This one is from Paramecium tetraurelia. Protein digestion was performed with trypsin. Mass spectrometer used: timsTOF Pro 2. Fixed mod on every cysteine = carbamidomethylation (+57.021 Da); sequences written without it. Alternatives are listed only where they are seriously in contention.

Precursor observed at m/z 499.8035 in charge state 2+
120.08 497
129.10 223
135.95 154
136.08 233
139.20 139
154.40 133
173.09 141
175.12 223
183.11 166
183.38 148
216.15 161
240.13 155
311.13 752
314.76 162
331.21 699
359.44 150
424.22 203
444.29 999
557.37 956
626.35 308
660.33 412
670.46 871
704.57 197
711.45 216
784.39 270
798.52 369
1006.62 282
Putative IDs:
1. EAQLILGVR, very strong, 99%
Modifications: none
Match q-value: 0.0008
Residues the ladder does not order: E1-A2, G7-V8
Explained peaks:
* 173.09 = a2
* 175.12 = y1
* 311.13 = b3-H2O
* 331.21 = y3
* 424.22 = b4-H2O
* 444.29 = y4
* 557.37 = y5
* 670.46 = y6
* 798.52 = y7